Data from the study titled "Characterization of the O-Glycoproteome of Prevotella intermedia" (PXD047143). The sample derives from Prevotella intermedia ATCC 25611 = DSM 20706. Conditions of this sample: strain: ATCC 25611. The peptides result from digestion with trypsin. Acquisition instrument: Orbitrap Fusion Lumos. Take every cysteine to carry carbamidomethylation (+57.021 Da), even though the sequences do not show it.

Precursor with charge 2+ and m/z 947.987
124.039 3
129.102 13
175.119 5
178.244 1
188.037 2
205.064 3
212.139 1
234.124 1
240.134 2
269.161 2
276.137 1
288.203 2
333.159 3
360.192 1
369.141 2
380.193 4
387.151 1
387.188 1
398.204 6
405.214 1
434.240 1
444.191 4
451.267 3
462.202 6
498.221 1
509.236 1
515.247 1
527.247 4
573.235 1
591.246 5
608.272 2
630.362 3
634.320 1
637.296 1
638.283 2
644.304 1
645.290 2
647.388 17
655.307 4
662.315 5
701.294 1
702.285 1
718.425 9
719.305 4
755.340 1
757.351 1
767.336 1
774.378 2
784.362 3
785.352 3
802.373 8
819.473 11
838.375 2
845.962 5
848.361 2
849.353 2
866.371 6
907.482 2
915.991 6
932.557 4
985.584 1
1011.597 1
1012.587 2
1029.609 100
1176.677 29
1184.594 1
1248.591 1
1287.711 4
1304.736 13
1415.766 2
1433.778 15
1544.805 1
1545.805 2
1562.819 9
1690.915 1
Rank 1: GM[Oxidation]KEEQFPITAPVYIR (0.99)
PTMs: oxidation on M2
Theoretical neutral mass: 1893.9659 Da
Cleavages seen: 13 of 15
Observed mass: 1893.959 Da
Residues the ladder does not order: G1-M2, P12-V13
Identified fragments: y1+ = 175.119 | b2+ = 205.064 | b3-CH4SO+ = 269.161 | int(M[Oxidation]K) = 276.137 | y2+ = 288.203 | b3+ = 333.159 | int(PVY) = 360.192 | int(EEQ-H2O) = 369.141 | int(EEQ) = 387.151 | int(KEE) = 387.188 | b4-CH4SO+ = 398.204 | y3-NH3+ = 434.240 | b4-H2O+ = 444.191 | y3+ = 451.267 | b4+ = 462.202 | int(KEEQ) = 515.247 | b5-CH4SO+ = 527.247 | b5-H2O+ = 573.235 | b5+ = 591.246 | y5-NH3+ = 630.362 | y5+ = 647.388 | b6-CH4SO+ = 655.307 | b6-H2O+ = 701.294 | y6+ = 718.425 | b6+ = 719.305 | b7-CH4SO+ = 802.373 | y7+ = 819.473 | a7+ = 838.375 | y14++ = 845.962 | b7-H2O+ = 848.361 | b7-NH3+ = 849.353 | b7+ = 866.371 | precursor-CH4SO++ = 915.991 | y8+ = 932.557 | y9-H2O+ = 1011.597 | y9-NH3+ = 1012.587 | y9+ = 1029.609 | y10+ = 1176.677 | b11-CH4SO+ = 1184.594 | b11+ = 1248.591 | y11-NH3+ = 1287.711 | y11+ = 1304.736 | y12-H2O+ = 1415.766 | y12+ = 1433.778 | y13-H2O+ = 1544.805 | y13-NH3+ = 1545.805 | y13+ = 1562.819 | y14+ = 1690.915